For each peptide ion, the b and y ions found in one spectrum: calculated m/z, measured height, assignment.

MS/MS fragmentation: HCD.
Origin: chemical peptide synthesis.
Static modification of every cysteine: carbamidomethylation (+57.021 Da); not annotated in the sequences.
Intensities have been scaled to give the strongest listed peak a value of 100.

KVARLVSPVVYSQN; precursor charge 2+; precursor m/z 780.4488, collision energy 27
133.0608,5 (y1)
228.1707,3 (b2)
261.1194,34 (y2)
348.1514,44 (y3)
426.2767,3 (b8^2)
455.3089,4 (b4)
475.8109,20 (b9^2)
511.2147,40 (y4)
525.3452,57 (b10^2)
568.3929,3 (b5)
606.8768,51 (b11^2)
610.2831,13 (y5)
650.3928,30 (b12^2)
667.4614,31 (b6)
714.4221,38 (b13^2)
754.4934,24 (b7)
806.4043,16 (y7)
851.5461,1 (b8)
893.4363,12 (y8)
950.6146,44 (b9)
1049.6830,100 (b10)
1212.7463,62 (b11)
1299.7783,24 (b12)
1332.7271,5 (y12)
1427.8369,2 (b13)
1431.7954,2 (y13)

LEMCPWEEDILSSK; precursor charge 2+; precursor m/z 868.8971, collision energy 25
147.1128,8 (y1)
243.1339,26 (b2)
321.1768,7 (y3)
374.1744,11 (b3)
434.2609,8 (y4)
534.2051,14 (b4)
602.2982,23 (y10^2)
682.3135,28 (y11^2)
747.8338,12 (y12^2)
791.4146,8 (y7)
920.4571,13 (y8)
1106.5364,7 (y9)
1203.5892,100 (y10)
1363.6199,18 (y11)
1494.6603,11 (y12)

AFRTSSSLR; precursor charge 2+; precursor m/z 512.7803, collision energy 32
175.1190,100 (y1)
219.1128,17 (b2)
288.2030,5 (y2)
369.1825,2 (b7^2)
375.2139,19 (b3)
403.7276,15 (y7^2)
462.2671,10 (y4)
476.2616,3 (b4)
477.2618,9 (y8^2)
549.2991,27 (y5)
563.2936,5 (b5)
650.3468,82 (y6)
737.3577,45 (b7)
850.4418,41 (b8)

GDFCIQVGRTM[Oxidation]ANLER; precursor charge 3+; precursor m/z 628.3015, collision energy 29
173.0557,4 (b2)
175.1190,8 (y1)
304.1616,4 (y2)
320.1241,8 (b3)
480.1548,8 (b4)
503.7585,5 (y8^2)
531.2885,1 (y4)
532.2693,46 (y9^2)
581.8035,35 (y10^2)
593.2388,4 (b5)
602.3256,3 (y5)
645.8328,100 (y11^2)
702.3748,79 (y12^2)
721.2974,2 (b6)
782.3901,49 (y13^2)
820.3658,1 (b7)
850.4088,3 (y7)
855.9244,13 (y14^2)

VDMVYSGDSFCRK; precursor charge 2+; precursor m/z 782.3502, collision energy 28
147.1128,6 (y1)
215.1026,17 (b2)
303.2139,2 (y2)
346.1431,79 (b3)
445.2115,25 (b4)
463.2446,5 (y3)
478.7164,2 (y8^2)
560.2480,25 (y9^2)
608.2748,7 (b5)
609.7822,24 (y10^2)
675.3025,47 (y11^2)
697.3450,30 (y5)
732.8159,19 (y12^2)
812.3719,8 (y6)
867.3553,2 (b8)
869.3934,27 (y7)
956.4254,80 (y8)
1119.4888,100 (y9)
1218.5571,15 (y10)
1349.5977,5 (y11)

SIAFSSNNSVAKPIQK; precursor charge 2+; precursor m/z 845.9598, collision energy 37
147.1128,8 (y1)
201.1234,100 (b2)
272.1605,64 (b3)
275.1714,28 (y2)
388.2554,7 (y3)
419.2289,4 (b4)
485.3082,99 (y4)
506.2609,2 (b5)
593.3329,1 (y11^2)
613.4032,22 (y5)
636.8489,2 (y12^2)
684.4403,22 (y6)
783.5087,8 (y7)
870.5407,9 (y8)
908.4108,1 (b9)
984.5837,5 (y9)
1098.6266,6 (y10)
1185.6586,7 (y11)
1272.6907,11 (y12)
1303.6641,1 (b13)
1419.7590,3 (y13)
1490.7961,3 (y14)

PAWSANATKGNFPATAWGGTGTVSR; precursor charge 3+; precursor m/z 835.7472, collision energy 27
169.0972,36 (b2)
175.1190,18 (y1)
355.1765,19 (b3)
442.2085,14 (b4)
460.7329,12 (y9^2)
519.2885,8 (y5)
623.3042,14 (b12^2)
630.8202,23 (y13^2)
677.3577,26 (y7)
698.3256,9 (b7)
704.3544,9 (y14^2)
707.3491,16 (b14^2)
734.3792,100 (y8)
757.8730,8 (b15^2)
793.3915,18 (b16^2)
799.3734,10 (b8)
904.4579,8 (y18^2)
920.4584,75 (y9)
991.4955,31 (y10)
996.9979,21 (y20^2)
1032.5165,15 (y21^2)
1092.5432,22 (y11)
1163.5803,15 (y12)
1169.0721,17 (y23^2)
1245.6011,18 (b12)
1260.6332,33 (y13)

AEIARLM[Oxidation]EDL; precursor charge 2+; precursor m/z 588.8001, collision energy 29
132.1019,23 (y1)
201.0870,100 (b2)
247.1288,26 (y2)
314.1711,19 (b3)
327.7003,1 (b6^2)
376.1714,5 (y3)
385.2082,4 (b4)
401.2180,4 (b7^2)
465.7393,3 (b8^2)
488.7602,12 (y8^2)
541.3093,22 (b5)
636.2909,4 (y5)
654.3933,14 (b6)
792.3920,20 (y6)
801.4287,34 (b7)
863.4291,76 (y7)
930.4713,28 (b8)
976.5132,87 (y8)
1045.4983,45 (b9)
1105.5558,4 (y9)

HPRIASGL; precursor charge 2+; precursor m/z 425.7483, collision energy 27
132.1019,6 (y1)
189.1234,7 (y2)
235.1190,4 (b2)
252.6557,1 (b4^2)
276.1554,3 (y3)
288.1743,4 (b5^2)
308.6925,1 (y6^2)
331.6903,5 (b6^2)
347.1925,1 (y4)
357.2189,9 (y7^2)
360.2010,9 (b7^2)
391.2201,1 (b3)
460.2766,1 (y5)
504.3041,1 (b4)
575.3412,4 (b5)
616.3777,4 (y6)
662.3733,3 (b6)
713.4304,100 (y7)
719.3947,7 (b7)